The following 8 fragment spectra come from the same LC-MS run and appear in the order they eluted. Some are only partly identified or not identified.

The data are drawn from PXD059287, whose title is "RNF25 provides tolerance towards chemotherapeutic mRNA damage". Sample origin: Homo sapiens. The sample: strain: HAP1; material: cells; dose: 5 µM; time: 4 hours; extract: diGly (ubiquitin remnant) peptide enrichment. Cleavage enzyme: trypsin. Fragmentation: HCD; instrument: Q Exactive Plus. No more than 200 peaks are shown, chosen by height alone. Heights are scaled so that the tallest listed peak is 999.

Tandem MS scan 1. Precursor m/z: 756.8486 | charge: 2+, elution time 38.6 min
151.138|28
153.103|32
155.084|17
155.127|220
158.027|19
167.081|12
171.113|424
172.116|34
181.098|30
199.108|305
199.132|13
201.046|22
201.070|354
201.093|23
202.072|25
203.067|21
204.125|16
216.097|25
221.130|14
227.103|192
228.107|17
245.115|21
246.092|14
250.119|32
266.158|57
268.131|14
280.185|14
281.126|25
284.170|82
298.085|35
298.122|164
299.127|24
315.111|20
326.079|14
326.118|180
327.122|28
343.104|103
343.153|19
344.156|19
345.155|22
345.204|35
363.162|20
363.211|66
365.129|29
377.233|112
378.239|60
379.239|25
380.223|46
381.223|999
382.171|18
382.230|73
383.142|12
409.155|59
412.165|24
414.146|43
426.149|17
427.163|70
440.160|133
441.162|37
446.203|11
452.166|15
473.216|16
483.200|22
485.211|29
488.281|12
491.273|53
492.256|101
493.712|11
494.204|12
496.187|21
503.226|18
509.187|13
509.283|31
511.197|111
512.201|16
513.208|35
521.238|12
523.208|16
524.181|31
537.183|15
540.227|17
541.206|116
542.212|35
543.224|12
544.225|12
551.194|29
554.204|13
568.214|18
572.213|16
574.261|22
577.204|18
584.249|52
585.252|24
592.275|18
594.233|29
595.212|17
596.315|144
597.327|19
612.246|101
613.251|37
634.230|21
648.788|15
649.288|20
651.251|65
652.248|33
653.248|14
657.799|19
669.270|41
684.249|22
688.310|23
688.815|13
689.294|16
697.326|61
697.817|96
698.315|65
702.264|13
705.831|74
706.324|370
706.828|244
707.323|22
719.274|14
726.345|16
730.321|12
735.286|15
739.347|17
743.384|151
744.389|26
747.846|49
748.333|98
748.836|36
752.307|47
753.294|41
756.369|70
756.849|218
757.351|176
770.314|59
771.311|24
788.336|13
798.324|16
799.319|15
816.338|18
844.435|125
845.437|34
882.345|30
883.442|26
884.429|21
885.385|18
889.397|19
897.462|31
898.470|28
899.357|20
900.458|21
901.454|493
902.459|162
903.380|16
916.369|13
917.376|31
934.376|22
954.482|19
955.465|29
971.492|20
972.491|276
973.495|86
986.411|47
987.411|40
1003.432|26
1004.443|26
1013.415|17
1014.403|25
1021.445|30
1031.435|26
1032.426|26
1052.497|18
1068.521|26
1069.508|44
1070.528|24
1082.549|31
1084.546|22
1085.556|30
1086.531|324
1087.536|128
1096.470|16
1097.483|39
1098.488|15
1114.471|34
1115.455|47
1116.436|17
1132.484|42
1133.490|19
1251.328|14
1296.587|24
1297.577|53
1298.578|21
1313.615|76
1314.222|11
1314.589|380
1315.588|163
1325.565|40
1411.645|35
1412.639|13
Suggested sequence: TPC[+125.0477]NAGTFSQPEK[+8.0142] (confidence 90%)
Species: Homo sapiens
Ion assignments: y1 (155.127), a2 (171.113), a2 13C (172.116), b2-H2O (181.098), b2 (199.108), int. SQ (216.097), int. PE (227.103), int. PE 13C (228.107), y2-H2O (266.158), y2 (284.170), int. PC[+125.0477]-CO (298.122), int. PC[+125.0477]-CO 13C (299.127), int. PC[+125.0477] (326.118), int. PC[+125.0477] 13C (327.122), int. NAGT (344.156), y3-H2O (363.211), y3 (381.223), y3 13C (382.230), b3-H2O (409.155), int. C[+125.0477]NA (414.146), b3 (427.163), int. PC[+125.0477]N (440.160), int. PC[+125.0477]N 13C (441.162), y4-H2O (491.273), y4-NH3 (492.256), y4 (509.283), int. PC[+125.0477]NA (511.197), int. PC[+125.0477]NA 13C (512.201), b4-NH3 (524.181), b4 (541.206), b4 13C (542.212), a5 (584.249), a5 13C (585.252), b5-H2O (594.233), b5-NH3 (595.212), y5 (596.315), b5 (612.246), b5 13C (613.251), y11-H2O^2+ (648.788), y11-NH3^2+ (649.288), b6-H2O (651.251), y11^2+ (657.799), b6 (669.270), y12-H2O^2+ (697.326), y12-NH3^2+ (697.817), y12-NH3^2+ 13C (698.315), y12^2+ (706.324), y12^2+ 13C (706.828), y6 (743.384), y6 13C (744.389), p-H2O^2+ (747.846), p-NH3^2+ (748.333), p-NH3^2+ 13C (748.836), b7-H2O (752.307), b7-NH3 (753.294), p^2+ (756.849), p^2+ 13C (757.351), b7 (770.314), b7 13C (771.311), y7 (844.435), y7 13C (845.437), y8-H2O (883.442), y8-NH3 (884.429), y8 (901.454), y8 13C (902.459), b8 (917.376), y9-H2O (954.482), y9-NH3 (955.465), y9 (972.491), y9 13C (973.495), b9-H2O (986.411), b9-H2O 13C (987.411), y10-H2O (1068.521), y10-NH3 (1069.508), y10 (1086.531), y10 13C (1087.536), b10-H2O (1114.471), b10-NH3 (1115.455), b10 (1132.484), b10 13C (1133.490), y11-H2O (1296.587), y11-NH3 (1297.577), y11-NH3 13C (1298.578), y11 (1314.589), y11 13C (1315.588), y12 (1411.645), y12 13C (1412.639)

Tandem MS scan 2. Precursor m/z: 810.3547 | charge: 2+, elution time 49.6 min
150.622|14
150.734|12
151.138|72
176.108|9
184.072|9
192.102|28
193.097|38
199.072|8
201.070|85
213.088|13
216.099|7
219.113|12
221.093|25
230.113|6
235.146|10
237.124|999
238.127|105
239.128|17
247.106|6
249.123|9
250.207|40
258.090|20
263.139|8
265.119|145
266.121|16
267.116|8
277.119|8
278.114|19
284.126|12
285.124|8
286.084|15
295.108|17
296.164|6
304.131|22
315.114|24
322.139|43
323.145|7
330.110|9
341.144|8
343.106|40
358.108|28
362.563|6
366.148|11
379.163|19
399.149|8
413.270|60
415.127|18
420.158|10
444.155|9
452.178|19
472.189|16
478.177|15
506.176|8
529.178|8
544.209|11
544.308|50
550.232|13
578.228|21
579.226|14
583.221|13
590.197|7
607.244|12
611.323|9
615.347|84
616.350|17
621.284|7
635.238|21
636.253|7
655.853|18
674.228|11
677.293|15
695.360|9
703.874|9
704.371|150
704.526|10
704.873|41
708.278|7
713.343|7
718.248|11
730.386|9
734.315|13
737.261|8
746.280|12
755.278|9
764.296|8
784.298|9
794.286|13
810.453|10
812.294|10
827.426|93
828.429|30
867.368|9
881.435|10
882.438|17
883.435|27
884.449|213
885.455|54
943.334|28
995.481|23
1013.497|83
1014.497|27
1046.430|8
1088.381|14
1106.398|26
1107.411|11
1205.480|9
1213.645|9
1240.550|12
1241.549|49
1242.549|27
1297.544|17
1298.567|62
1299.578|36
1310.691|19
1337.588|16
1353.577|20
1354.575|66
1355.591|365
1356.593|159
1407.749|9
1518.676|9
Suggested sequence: TYGGC[+125.0477]EGPDAMYVK[+4.0251] (confidence 90%)
Species: Homo sapiens
Ion assignments: y1 (151.138), int. YG-CO (193.097), int. PD (213.088), int. YG (221.093), int. YV-CO (235.146), a2 (237.124), a2 13C (238.127), a2 13C2 (239.128), b2-H2O (247.106), y2 (250.207), int. GC[+125.0477]-CO (258.090), int. YV (263.139), b2 (265.119), b2 13C (266.121), int. YGG (278.114), int. EGP (284.126), int. GC[+125.0477] (286.084), b3-H2O (304.131), b3 (322.139), b3 13C (323.145), int. C[+125.0477]E-CO (330.110), int. GPDA (341.144), int. GGC[+125.0477] (343.106), int. C[+125.0477]E (358.108), int. AMY (366.148), b4 (379.163), int. EGPD (399.149), y3 (413.270), int. GC[+125.0477]E (415.127), y4 (544.308), int. PDAMY (578.228), int. PDAMY 13C (579.226), y5 (615.347), y5 13C (616.350), y10^2+ (621.284), int. PDAMYV (677.293), y6-NH3 (713.343), b6-H2O (718.248), y7 (827.426), y7 13C (828.429), y8 (884.449), y8 13C (885.455), y9-H2O (995.481), y9 (1013.497), y9 13C (1014.497), y10 (1241.549), y10 13C (1242.549), y11 (1298.567), y11 13C (1299.578), y12-H2O (1337.588), y12 (1355.591), y12 13C (1356.593)

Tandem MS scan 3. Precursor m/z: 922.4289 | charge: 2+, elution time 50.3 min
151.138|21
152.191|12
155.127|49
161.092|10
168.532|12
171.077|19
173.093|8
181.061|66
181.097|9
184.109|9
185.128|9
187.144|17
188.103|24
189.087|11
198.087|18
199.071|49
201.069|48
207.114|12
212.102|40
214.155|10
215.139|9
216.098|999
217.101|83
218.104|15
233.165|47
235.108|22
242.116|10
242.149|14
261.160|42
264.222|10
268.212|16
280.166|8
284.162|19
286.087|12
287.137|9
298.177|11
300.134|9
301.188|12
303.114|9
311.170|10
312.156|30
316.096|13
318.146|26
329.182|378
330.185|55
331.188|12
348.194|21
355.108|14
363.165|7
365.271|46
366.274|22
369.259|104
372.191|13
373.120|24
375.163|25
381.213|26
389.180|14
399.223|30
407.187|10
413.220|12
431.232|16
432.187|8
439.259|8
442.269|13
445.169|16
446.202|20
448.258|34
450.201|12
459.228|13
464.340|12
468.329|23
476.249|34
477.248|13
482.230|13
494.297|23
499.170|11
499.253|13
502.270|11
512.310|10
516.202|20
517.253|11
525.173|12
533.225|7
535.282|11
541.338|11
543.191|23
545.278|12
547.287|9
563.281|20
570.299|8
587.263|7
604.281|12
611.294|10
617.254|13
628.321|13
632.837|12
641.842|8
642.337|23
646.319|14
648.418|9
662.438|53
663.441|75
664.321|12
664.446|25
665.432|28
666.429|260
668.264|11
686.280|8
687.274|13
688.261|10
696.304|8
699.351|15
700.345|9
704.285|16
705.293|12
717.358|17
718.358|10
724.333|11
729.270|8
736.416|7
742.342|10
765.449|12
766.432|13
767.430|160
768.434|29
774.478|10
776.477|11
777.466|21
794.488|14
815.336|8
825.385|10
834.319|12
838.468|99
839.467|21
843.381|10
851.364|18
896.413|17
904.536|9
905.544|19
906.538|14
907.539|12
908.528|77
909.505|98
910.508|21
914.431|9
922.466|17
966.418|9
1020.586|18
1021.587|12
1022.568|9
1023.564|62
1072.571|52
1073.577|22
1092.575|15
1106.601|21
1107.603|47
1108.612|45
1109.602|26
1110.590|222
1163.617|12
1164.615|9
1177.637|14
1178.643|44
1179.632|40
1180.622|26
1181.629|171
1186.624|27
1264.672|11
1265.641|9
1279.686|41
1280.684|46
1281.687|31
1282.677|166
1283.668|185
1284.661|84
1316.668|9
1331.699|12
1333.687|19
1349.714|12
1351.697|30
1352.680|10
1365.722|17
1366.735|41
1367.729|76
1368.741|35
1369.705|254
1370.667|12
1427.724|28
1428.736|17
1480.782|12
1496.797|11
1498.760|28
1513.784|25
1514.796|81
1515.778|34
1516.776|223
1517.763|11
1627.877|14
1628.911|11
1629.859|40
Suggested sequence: TSC[+125.0477]GSPNYAAPEVISGR[+10.0083] (confidence 90%)
Ion assignments: a2 (161.092), b2-H2O (171.077), y1 (185.128), b2 (189.087), int. GSP (242.116), y2 (242.149), y3-H2O (311.170), y3-NH3 (312.156), y3 (329.182), y3 13C (330.185), y3 13C2 (331.188), int. SC[+125.0477]G-H2O (355.108), int. SC[+125.0477]G (373.120), int. PEVI (439.259), y4 (442.269), int. PNYA (446.202), y5 (541.338), b5-H2O (543.191), y12^2+ (642.337), y7 (767.430), y7 13C (768.434), y8 (838.468), y8 13C (839.467), y9 (909.505), y9 13C (910.508), y10 (1072.571), y10 13C (1073.577), y11 (1186.624), y12 (1283.668), y12 13C (1284.661), y13-H2O (1352.680), y14 (1427.724), y14 13C (1428.736)

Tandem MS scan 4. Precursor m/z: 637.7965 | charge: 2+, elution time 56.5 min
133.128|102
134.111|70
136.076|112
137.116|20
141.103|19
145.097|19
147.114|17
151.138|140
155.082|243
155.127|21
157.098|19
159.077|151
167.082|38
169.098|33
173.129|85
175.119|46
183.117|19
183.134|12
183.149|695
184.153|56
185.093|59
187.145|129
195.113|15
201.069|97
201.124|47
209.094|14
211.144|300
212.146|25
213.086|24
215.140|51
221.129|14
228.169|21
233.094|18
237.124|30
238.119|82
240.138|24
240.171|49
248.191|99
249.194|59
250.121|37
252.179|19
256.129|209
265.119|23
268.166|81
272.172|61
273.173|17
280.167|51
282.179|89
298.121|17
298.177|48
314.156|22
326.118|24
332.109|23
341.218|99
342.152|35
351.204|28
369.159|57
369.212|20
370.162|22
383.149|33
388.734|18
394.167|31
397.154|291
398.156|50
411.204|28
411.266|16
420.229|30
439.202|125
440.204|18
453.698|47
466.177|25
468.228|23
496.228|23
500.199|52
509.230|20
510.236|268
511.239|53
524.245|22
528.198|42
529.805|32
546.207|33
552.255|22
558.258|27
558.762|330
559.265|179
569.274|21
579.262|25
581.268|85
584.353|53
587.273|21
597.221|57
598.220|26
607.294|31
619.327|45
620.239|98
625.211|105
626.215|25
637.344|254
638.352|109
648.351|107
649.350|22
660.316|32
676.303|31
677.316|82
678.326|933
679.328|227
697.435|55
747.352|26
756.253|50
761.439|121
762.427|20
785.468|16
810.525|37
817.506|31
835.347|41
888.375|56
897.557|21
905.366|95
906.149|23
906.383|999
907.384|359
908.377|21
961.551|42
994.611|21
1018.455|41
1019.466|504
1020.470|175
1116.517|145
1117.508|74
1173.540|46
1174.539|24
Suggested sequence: TGPLC[+125.0477]PAC[+125.0477]MK[+4.0251] (confidence 90%)
Species: Homo sapiens
Ion assignments: y1-H2O (133.128), y1-NH3 (134.111), int. PA-CO (141.103), y1 (151.138), int. GP (155.082), b2 (159.077), int. PA (169.098), int. PL-CO (183.149), int. PL-CO 13C (184.153), int. PL (211.144), int. PL 13C (212.146), b3-H2O (238.119), b3 (256.129), int. GPL (268.166), y2 (282.179), int. C[+125.0477]P-CO (298.121), int. C[+125.0477]P (326.118), a4 (341.218), b4-H2O (351.204), b4 (369.212), int. C[+125.0477]PA (397.154), int. C[+125.0477]PA 13C (398.156), int. PLC[+125.0477] (439.202), int. PLC[+125.0477] 13C (440.204), y6^2+ (453.698), y3 (510.236), y3 13C (511.239), int. PAC[+125.0477]M (528.198), y8^2+ (558.762), y8^2+ 13C (559.265), b5-H2O (579.262), y4 (581.268), y9^2+ (587.273), int. PLC[+125.0477]PA (607.294), int. C[+125.0477]PAC[+125.0477] (625.211), int. C[+125.0477]PAC[+125.0477] 13C (626.215), y5 (678.326), y5 13C (679.328), b7-H2O (747.352), int. PLC[+125.0477]PAC[+125.0477] (835.347), y6 (906.383), y6 13C (907.384), y7 (1019.466), y7 13C (1020.470), y8 (1116.517), y9 (1173.540), y9 13C (1174.539)

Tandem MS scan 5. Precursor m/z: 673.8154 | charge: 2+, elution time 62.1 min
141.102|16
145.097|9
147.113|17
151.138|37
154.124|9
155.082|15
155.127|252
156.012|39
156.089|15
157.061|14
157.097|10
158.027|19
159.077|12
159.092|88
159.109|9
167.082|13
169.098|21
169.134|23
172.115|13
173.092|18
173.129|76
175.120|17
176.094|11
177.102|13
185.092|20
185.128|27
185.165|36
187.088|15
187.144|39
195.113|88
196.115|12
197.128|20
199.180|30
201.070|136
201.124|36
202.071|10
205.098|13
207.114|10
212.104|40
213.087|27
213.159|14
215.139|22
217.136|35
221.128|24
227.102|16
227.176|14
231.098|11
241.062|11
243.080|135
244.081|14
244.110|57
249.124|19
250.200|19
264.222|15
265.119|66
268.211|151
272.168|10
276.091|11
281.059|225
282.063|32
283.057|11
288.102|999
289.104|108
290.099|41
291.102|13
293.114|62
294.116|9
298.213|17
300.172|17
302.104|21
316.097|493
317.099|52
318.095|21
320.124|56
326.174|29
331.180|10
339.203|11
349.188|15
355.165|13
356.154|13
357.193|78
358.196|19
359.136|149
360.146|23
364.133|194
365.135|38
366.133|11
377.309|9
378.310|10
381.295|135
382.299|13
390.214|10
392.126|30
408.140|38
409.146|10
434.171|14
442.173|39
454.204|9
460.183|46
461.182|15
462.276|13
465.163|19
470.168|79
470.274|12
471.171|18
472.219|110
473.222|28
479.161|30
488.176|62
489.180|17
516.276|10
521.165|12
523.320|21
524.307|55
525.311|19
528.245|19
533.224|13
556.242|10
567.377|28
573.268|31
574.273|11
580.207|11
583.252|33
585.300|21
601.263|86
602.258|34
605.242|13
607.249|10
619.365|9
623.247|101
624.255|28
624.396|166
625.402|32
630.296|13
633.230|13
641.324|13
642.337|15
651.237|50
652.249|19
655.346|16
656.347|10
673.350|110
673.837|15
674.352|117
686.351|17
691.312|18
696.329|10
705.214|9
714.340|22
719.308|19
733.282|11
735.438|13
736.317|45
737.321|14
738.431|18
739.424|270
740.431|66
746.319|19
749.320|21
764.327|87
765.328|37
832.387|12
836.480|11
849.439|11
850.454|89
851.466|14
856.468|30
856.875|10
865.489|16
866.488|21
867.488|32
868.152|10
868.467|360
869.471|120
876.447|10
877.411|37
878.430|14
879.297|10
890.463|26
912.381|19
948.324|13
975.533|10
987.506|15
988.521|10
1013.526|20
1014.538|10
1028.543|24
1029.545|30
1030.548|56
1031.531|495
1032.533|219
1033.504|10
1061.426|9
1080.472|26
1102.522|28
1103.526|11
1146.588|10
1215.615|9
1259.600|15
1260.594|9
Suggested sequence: SC[+125.0477]YEDGWLIK[+8.0142] (confidence 90%)
Species: Homo sapiens
Ion assignments: y1 (155.127), imm(W) (159.092), int. LI-CO (199.180), int. LI (227.176), int. GW (244.110), y2-H2O (250.200), int. YE-CO (265.119), y2 (268.211), a2 (288.102), a2 13C (289.104), int. YE (293.114), int. YE 13C (294.116), int. WL (300.172), b2 (316.097), b2 13C (317.099), int. GWL (357.193), int. GWL 13C (358.196), int. DGW (359.136), int. C[+125.0477]Y-CO (364.133), int. C[+125.0477]Y-CO 13C (365.135), y3 (381.295), y3 13C (382.299), int. C[+125.0477]Y (392.126), int. YED (408.140), int. YED 13C (409.146), int. YEDG (465.163), int. GWLI (470.274), int. DGWL (472.219), int. DGWL 13C (473.222), b3 (479.161), int. EDGW (488.176), int. EDGW 13C (489.180), y4 (567.377), y5 (624.396), y5 13C (625.402), y9^2+ (630.296), b5-H2O (705.214), y6 (739.424), y6 13C (740.431), y7-H2O (850.454), y7 (868.467), y7 13C (869.471), b7-H2O (948.324), y8-H2O (1013.526), y8-H2O 13C (1014.538), y8 (1031.531), y8 13C (1032.533)

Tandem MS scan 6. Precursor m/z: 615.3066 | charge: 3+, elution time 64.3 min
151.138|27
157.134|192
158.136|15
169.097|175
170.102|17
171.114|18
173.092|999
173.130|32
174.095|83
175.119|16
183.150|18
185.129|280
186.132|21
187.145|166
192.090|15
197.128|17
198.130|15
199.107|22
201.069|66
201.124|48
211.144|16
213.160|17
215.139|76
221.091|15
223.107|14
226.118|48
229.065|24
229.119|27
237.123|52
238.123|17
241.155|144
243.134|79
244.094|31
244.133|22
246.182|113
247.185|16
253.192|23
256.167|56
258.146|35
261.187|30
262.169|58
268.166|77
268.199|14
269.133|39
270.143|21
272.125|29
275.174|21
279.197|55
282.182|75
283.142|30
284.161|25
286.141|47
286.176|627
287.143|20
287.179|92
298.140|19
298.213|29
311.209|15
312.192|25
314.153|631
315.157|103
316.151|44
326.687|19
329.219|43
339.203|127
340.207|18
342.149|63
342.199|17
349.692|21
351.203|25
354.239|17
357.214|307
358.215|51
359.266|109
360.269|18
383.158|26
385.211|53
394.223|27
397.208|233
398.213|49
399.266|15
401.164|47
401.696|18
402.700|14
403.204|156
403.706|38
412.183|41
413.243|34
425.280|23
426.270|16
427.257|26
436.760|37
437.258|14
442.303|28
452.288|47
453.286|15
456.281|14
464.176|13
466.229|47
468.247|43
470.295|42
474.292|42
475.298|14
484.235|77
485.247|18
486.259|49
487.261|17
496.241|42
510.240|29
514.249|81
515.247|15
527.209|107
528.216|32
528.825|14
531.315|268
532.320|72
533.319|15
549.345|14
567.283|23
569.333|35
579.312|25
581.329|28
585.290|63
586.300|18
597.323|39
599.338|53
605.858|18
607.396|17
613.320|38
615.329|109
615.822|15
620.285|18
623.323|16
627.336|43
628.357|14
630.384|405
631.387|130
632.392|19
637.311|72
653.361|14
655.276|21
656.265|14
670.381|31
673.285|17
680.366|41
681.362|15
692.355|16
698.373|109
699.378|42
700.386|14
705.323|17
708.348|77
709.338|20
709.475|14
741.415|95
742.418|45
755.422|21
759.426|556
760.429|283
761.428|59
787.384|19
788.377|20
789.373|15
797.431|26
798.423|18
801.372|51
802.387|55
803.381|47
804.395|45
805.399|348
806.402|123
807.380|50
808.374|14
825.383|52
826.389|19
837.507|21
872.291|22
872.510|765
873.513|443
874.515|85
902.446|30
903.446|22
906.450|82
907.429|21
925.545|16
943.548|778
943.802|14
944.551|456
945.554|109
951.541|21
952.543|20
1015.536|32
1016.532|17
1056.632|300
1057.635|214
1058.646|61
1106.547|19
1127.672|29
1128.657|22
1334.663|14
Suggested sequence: C[+125.0477]IPALDSLTPANEDQK[+4.0251] (confidence 90%)
Species: Homo sapiens
Ion assignments: y1 (151.138), a1 (201.069), y2-H2O (261.187), y2-NH3 (262.169), y2 (279.197), a2 (314.153), a2 13C (315.157), b2 (342.149), y3 (394.223), y7^2+ (403.204), y7^2+ 13C (403.706), b4 (510.240), y5-NH3 (620.285), b5 (623.323), y5 (637.311), y6 (708.348), y7-H2O (787.384), y7-NH3 (788.377), y7-NH3 13C (789.373), y7 (805.399), y7 13C (806.402), b7-H2O (807.380), b7 (825.383), b7 13C (826.389), y8 (906.450)

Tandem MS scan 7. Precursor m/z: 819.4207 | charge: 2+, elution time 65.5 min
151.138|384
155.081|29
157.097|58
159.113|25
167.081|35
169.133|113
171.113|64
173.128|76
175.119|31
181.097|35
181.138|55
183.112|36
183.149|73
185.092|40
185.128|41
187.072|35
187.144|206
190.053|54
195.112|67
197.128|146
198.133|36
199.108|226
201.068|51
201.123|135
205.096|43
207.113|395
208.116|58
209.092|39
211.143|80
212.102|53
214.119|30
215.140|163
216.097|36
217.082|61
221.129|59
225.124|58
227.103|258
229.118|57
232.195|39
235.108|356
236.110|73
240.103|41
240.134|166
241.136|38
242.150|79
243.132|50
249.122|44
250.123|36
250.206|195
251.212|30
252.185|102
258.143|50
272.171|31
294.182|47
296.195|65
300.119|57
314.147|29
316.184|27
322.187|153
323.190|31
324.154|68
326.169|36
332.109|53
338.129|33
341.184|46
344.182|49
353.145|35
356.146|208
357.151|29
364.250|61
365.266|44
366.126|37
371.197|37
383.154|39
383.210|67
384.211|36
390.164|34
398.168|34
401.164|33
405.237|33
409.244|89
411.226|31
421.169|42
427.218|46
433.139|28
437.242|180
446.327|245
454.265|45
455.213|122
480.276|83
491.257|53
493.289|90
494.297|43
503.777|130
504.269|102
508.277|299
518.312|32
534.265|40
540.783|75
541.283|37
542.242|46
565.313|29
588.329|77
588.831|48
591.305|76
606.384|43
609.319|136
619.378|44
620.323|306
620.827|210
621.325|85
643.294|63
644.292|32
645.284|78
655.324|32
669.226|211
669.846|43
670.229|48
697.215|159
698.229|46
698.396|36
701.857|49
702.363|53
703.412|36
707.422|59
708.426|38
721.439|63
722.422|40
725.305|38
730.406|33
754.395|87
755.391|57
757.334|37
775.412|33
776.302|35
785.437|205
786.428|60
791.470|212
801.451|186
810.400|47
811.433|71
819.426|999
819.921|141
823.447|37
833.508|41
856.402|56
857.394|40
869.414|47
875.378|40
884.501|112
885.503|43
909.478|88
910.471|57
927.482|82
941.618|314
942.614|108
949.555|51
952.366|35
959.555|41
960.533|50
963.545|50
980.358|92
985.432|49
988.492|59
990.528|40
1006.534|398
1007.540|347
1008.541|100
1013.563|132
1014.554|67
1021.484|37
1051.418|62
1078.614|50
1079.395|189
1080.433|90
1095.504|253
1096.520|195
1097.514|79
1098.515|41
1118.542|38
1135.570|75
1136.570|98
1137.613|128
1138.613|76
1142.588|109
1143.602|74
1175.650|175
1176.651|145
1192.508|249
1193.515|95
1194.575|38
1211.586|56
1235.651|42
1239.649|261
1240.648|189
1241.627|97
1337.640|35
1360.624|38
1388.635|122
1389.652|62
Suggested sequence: TDDC[+125.0477]HPWVLPVVK[+4.0251] (confidence 70%)
Ion assignments: y1 (151.138), b2 (217.082), y2-H2O (232.195), y2 (250.206), b3 (332.109), y4 (446.327), b10^2+ (645.284), y8 (941.618), y8 13C (942.614), a7 (952.366), b7 (980.358), b9 (1192.508), b9 13C (1193.515), b11 (1388.635)

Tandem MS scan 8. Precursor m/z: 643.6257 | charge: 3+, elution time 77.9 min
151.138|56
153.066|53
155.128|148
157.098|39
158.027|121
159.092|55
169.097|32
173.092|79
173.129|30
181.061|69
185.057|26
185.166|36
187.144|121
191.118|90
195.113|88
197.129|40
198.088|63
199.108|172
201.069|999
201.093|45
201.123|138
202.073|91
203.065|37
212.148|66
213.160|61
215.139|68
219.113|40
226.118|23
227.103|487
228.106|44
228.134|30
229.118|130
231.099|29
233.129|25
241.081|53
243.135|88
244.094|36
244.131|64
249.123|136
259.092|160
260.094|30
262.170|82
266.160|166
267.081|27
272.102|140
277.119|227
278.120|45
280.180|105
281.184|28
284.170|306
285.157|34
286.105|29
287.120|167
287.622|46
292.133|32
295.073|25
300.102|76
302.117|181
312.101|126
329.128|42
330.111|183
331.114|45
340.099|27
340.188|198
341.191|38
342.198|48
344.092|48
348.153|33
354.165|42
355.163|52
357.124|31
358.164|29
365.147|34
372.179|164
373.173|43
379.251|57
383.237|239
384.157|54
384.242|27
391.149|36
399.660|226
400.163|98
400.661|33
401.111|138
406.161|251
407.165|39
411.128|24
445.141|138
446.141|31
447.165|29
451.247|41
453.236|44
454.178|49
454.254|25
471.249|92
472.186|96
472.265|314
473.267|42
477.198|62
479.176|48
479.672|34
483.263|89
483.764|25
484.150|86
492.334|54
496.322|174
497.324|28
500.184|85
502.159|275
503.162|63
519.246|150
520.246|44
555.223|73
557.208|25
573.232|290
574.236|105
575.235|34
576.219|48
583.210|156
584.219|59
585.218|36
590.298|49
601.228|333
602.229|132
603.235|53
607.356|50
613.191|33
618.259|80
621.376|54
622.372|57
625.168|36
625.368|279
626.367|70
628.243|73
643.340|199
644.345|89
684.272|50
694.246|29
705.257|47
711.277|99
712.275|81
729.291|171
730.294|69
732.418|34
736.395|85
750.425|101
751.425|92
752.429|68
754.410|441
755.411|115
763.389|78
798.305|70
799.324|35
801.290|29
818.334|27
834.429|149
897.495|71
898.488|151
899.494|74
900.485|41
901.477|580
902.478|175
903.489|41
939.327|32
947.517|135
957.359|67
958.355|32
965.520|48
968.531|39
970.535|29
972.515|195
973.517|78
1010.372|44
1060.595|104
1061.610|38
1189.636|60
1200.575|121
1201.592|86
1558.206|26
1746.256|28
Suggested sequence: TC[+125.0477]DGVQC[+125.0477]AFEELVEK[+8.0142] (confidence 90%)
Species: Homo sapiens
Ion assignments: y1 (155.128), y2-H2O (266.160), y2 (284.170), int. GVQ (285.157), a2 (302.117), b2-H2O (312.101), b2 (330.111), b2 13C (331.114), int. EEL-H2O (354.165), int. EEL (372.179), y3 (383.237), y3 13C (384.242), int. C[+125.0477]DG (401.111), int. FEE (406.161), int. FEE 13C (407.165), b3 (445.141), b3 13C (446.141), y7^2+ (451.247), int. EELV (471.249), int. AFEE (477.198), b4-H2O (484.150), y4 (496.322), y4 13C (497.324), int. C[+125.0477]DGV (500.184), b4 (502.159), b4 13C (503.162), int. FEEL (519.246), int. FEEL 13C (520.246), a5 (573.232), a5 13C (574.236), a5 13C2 (575.235), b5-H2O (583.210), b5-H2O 13C (584.219), b5-H2O 13C2 (585.218), b5 (601.228), b5 13C (602.229), b5 13C2 (603.235), y5-H2O (607.356), y5 (625.368), y5 13C (626.367), b6-H2O (711.277), b6-H2O 13C (712.275), b6 (729.291), b6 13C (730.294), y6-H2O (736.395), y6 (754.410), y6 13C (755.411), y7 (901.477), y7 13C (902.478), y7 13C2 (903.489), b7-H2O (939.327), b7 (957.359), b7 13C (958.355), y8 (972.515), y8 13C (973.517), b8-H2O (1010.372), y9 (1200.575)